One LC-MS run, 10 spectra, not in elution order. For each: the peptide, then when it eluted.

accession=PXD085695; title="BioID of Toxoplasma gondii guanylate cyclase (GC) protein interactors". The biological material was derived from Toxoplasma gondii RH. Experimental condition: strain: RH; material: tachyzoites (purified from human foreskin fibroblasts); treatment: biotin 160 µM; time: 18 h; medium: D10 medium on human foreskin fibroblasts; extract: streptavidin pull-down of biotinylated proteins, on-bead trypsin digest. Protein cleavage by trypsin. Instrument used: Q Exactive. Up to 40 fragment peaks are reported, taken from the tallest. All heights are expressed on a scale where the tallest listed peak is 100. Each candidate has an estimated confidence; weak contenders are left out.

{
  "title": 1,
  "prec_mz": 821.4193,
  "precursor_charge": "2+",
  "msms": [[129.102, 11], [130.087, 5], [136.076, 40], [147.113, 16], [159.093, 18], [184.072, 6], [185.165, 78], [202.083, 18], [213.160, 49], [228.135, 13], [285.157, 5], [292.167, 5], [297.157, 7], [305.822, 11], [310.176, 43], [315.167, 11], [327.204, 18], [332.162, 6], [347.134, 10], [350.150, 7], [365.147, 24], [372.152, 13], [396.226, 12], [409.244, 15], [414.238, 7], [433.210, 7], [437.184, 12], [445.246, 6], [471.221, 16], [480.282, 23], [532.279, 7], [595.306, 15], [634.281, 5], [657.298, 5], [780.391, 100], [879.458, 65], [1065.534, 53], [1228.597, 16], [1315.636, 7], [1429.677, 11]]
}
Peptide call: VLNSYWVGQDAVYK
Confidence in the match: almost certain
Assignments: y1-H2O at 129.102, y1-NH3 at 130.087, imm(Y) at 136.076, y1 at 147.113, imm(W) at 159.093, internal NS-H2O at 184.072, a2 at 185.165, internal NS at 202.083, b2 at 213.160, internal LN at 228.135, internal VGQ at 285.157, y2-H2O at 292.167, internal LNS-H2O at 297.157, y2 at 310.176, internal LNS at 315.167, b3 at 327.204, internal NSY-H2O at 347.134, internal YW at 350.150, internal NSY at 365.147, internal GQDA at 372.152, b4-H2O at 396.226, y3 at 409.244, b4 at 414.238, internal SYW at 437.184, y4 at 480.282, y5 at 595.306, y7 at 780.391, y8 at 879.458, y9 at 1065.534, y10 at 1228.597, y11 at 1315.636, y12 at 1429.677
RT: 73.0 min

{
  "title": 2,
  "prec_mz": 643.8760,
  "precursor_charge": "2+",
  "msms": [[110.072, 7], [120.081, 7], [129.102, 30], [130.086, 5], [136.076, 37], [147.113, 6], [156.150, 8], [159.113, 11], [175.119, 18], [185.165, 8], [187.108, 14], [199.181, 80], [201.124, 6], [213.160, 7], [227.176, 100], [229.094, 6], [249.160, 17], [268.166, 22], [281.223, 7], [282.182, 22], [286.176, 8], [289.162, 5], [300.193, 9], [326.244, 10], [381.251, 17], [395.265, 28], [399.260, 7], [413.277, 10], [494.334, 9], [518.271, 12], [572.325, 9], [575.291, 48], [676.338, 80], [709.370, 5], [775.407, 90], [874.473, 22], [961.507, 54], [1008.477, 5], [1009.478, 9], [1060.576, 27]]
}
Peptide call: ILVSVVTGGTAGGR
Confidence in the match: almost certain
Assignments: internal VS-CO at 159.113, y1 at 175.119, internal LV-CO at 185.165, internal VS at 187.108, a2 at 199.181, internal VT at 201.124, internal LV at 213.160, b2 at 227.176, internal VSV-H2O at 268.166, internal LVS-H2O at 282.182, internal VSV at 286.176, y3 at 289.162, internal LVS at 300.193, b3 at 326.244, b4-H2O at 395.265, internal LVSV at 399.260, b4 at 413.277, b5-H2O at 494.334, y6 at 518.271, y7 at 575.291, y8 at 676.338, y9 at 775.407, y10 at 874.473, y11 at 961.507, y12 at 1060.576
RT: 54.3 min

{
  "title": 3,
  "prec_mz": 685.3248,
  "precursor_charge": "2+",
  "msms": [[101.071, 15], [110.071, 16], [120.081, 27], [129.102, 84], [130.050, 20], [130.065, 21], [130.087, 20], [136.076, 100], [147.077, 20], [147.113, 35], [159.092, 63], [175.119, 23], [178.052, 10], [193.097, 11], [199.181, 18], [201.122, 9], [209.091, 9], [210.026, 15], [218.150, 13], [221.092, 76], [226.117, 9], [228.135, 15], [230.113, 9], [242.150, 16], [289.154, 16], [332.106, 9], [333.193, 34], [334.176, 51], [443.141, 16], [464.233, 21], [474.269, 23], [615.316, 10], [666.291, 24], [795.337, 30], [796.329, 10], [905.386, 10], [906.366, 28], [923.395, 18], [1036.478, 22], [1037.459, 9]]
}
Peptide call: YGLLQESDMWK
Confidence in the match: almost certain
Assignments: imm(Q) at 101.071, y1-H2O at 129.102, y1-NH3 at 130.087, imm(Y) at 136.076, y1 at 147.113, imm(W) at 159.092, a2 at 193.097, b2 at 221.092, internal LQ at 242.150, y2 at 333.193, b3 at 334.176, y3 at 464.233, y5 at 666.291, y6 at 795.337, y7-H2O at 905.386, y7-NH3 at 906.366, y7 at 923.395, y8 at 1036.478, b9 at 1037.459
RT: 81.5 min

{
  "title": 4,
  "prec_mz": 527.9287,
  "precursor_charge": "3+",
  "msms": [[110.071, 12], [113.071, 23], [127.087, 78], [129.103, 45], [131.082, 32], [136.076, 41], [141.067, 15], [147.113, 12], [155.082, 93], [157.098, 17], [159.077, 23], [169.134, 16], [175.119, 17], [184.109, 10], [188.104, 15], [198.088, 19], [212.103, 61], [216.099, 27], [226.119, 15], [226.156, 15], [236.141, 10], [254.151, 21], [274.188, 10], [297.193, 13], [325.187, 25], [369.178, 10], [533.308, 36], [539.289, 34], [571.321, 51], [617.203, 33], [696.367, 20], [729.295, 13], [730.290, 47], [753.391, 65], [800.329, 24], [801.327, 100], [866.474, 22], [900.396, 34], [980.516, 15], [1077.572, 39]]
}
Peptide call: GTNTMPNIGYGSNKK
Confidence in the match: almost certain
Assignments: y1-H2O at 129.103, a2 at 131.082, imm(Y) at 136.076, b2-H2O at 141.067, y1 at 147.113, b2 at 159.077, internal PNI at 325.187, y5 at 533.308, y10^2 at 539.289, y6 at 696.367, y7 at 753.391, y8 at 866.474, y9 at 980.516, y10 at 1077.572
RT: 30.9 min

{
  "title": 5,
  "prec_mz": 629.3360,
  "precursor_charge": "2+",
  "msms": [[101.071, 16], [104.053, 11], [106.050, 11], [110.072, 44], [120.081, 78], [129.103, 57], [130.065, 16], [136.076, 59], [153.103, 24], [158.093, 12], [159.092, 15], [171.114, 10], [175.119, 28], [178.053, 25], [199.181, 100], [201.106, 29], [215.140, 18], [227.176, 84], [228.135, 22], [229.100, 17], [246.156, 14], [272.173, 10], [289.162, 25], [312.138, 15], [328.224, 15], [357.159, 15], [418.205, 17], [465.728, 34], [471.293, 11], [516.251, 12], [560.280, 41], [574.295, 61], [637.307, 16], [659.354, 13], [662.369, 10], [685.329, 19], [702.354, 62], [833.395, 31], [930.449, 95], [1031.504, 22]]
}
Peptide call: ILTPMQGVEGGR
Confidence in the match: almost certain
Assignments: imm(Q) at 101.071, imm(M) at 104.053, y1-NH3 at 158.093, y1 at 175.119, a2 at 199.181, internal PM-CO at 201.106, internal LT at 215.140, b2 at 227.176, internal PM at 229.100, y3 at 289.162, b3 at 328.224, internal PMQ at 357.159, y4 at 418.205, y9^2 at 465.728, y10^2 at 516.251, y6 at 574.295, y7-NH3 at 685.329, y7 at 702.354, y8 at 833.395, y9 at 930.449, y10 at 1031.504
RT: 51.7 min

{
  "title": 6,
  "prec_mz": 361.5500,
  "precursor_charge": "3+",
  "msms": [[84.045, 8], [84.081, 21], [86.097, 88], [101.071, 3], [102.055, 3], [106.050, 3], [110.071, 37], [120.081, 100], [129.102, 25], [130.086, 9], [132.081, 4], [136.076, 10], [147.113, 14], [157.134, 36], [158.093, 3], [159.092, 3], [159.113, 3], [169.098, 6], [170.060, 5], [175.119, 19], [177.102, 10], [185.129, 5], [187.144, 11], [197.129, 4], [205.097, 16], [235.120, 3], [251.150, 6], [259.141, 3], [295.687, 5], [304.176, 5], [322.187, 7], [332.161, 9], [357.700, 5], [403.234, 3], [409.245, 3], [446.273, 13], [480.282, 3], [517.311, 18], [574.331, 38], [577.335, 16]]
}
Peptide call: AIALHPAYVK
Confidence in the match: almost certain
Assignments: imm(K-NH3) at 84.081, imm(L/I) at 86.097, imm(H) at 110.071, y1-H2O at 129.102, y1-NH3 at 130.086, imm(Y) at 136.076, y1 at 147.113, a2 at 157.134, b2 at 185.129, internal ALH at 322.187, internal PAY at 332.161, y6^2 at 357.700, y3 at 409.245, y4 at 480.282, y5 at 577.335
RT: 34.1 min

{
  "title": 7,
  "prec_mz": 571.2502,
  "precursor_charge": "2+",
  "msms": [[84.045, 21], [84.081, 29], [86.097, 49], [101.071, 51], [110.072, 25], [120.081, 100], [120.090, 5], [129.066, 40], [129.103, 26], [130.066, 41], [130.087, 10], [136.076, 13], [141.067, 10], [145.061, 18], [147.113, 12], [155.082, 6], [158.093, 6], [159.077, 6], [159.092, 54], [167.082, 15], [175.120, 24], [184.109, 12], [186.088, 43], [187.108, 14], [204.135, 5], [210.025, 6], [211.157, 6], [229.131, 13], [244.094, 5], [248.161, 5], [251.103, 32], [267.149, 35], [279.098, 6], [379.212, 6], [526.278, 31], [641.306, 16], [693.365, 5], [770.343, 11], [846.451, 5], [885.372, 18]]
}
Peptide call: GAGADEDFGFR
Confidence in the match: almost certain
Assignments: imm(E-H2O) at 84.045, a2 at 101.071, imm(F) at 120.081, b2 at 129.066, a3 at 158.093, y1 at 175.120, b3 at 186.088, internal GAD at 244.094, y3 at 379.212, y4 at 526.278, y5 at 641.306, y6 at 770.343, y7 at 885.372
RT: 50.9 min

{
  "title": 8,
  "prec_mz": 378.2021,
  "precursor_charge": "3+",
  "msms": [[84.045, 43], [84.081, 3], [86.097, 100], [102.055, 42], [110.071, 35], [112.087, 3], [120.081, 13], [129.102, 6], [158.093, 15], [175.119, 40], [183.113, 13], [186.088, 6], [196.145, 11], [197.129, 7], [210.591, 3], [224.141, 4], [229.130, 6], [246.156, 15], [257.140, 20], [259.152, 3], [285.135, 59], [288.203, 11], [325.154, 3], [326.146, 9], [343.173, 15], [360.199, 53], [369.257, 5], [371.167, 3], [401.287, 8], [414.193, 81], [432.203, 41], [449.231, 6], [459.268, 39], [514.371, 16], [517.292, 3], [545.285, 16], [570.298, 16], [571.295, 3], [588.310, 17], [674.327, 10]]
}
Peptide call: HFFIEVNAR
Confidence in the match: almost certain
Assignments: imm(E-H2O) at 84.045, imm(L/I) at 86.097, imm(E) at 102.055, imm(H) at 110.071, imm(R-NH3) at 112.087, imm(F) at 120.081, y1-NH3 at 158.093, y1 at 175.119, internal NA at 186.088, y2-NH3 at 229.130, y2 at 246.156, a2 at 257.140, b2 at 285.135, y3-NH3 at 343.173, y3 at 360.199, b3-H2O at 414.193, b3 at 432.203, y4 at 459.268, a4 at 517.292, b4 at 545.285, y5-H2O at 570.298, y5 at 588.310, b5 at 674.327
RT: 57.2 min

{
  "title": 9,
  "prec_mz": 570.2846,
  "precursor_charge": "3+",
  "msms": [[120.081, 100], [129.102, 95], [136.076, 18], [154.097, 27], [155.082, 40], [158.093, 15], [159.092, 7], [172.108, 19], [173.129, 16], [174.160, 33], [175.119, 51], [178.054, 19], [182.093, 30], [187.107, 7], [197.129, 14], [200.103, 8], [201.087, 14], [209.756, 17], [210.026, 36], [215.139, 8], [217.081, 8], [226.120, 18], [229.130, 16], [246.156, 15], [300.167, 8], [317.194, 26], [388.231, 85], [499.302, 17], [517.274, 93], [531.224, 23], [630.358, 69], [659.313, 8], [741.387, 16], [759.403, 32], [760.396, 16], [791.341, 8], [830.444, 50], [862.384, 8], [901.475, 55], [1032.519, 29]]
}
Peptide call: QAFSDKMAAELEAAAR
Confidence in the match: almost certain
Assignments: imm(F) at 120.081, y1-NH3 at 158.093, a2 at 172.108, y1 at 175.119, b2-H2O at 182.093, b2 at 200.103, internal AE at 201.087, y2-NH3 at 229.130, y2 at 246.156, y3-NH3 at 300.167, y3 at 317.194, y4 at 388.231, y5 at 517.274, b5-H2O at 531.224, y6 at 630.358, b6-H2O at 659.313, y7-H2O at 741.387, y7 at 759.403, b7-NH3 at 791.341, y8 at 830.444, b8-NH3 at 862.384, y9 at 901.475, y10 at 1032.519
RT: 74.7 min

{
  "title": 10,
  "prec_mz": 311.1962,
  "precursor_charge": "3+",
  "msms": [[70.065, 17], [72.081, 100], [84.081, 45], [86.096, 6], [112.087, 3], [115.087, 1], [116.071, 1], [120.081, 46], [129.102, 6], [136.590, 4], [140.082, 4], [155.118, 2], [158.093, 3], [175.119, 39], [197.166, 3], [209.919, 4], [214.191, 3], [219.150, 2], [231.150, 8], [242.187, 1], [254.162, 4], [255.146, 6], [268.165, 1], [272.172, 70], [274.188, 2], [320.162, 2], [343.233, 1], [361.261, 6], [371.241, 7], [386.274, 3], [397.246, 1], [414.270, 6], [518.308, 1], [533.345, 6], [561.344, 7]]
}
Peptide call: KITAFVPR
Confidence in the match: almost certain
Assignments: imm(P) at 70.065, imm(V) at 72.081, imm(K-NH3) at 84.081, imm(L/I) at 86.096, imm(R-NH3) at 112.087, imm(F) at 120.081, y2^2 at 136.590, y1-NH3 at 158.093, y1 at 175.119, a2 at 214.191, b2 at 242.187, y2-H2O at 254.162, y2-NH3 at 255.146, y2 at 272.172, internal TAF at 320.162, b3 at 343.233, y3 at 371.241, a4 at 386.274, b4-NH3 at 397.246, b4 at 414.270, y4 at 518.308, a5 at 533.345, b5 at 561.344
RT: 32.1 min